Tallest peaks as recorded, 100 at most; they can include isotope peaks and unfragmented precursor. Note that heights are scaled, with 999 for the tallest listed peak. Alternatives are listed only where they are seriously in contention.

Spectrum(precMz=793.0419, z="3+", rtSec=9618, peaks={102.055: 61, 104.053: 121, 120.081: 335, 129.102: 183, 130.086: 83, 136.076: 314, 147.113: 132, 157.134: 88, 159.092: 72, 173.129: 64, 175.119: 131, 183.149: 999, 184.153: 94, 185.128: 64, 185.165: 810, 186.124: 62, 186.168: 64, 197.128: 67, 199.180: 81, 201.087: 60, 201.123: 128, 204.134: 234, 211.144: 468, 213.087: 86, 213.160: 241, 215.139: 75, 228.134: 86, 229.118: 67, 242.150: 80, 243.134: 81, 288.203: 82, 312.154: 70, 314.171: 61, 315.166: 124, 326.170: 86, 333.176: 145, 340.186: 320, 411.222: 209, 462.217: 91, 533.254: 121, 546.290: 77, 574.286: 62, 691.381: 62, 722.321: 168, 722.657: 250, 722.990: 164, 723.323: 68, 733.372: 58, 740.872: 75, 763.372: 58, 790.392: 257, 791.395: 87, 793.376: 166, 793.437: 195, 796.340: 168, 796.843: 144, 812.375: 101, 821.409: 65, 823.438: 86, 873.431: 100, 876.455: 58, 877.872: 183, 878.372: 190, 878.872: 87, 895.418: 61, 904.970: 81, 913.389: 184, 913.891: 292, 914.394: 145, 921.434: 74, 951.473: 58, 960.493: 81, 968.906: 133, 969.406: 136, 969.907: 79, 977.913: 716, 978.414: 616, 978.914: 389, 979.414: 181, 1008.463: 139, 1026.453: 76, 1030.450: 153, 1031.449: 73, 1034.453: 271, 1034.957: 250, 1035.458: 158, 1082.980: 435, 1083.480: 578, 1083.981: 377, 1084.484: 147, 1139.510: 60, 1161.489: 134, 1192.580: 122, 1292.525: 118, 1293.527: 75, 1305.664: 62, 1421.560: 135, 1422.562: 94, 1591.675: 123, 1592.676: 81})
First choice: no peptide assigned

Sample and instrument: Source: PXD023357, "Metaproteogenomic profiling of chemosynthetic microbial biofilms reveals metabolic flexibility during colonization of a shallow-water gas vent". Sample conditions: organism: microbial mat metagenome (Epsilon- and Gammaproteobacteria); material: filamentous microbial biofilm; setting: shallow-water marine gas vent, about 3 m depth; extract: total protein, Laemmli buffer and urea, in-gel trypsin digest; method: label-free nanoLC-MS/MS, C18, Q Exactive HF, data-dependent acquisition. The enzyme used for digestion was trypsin.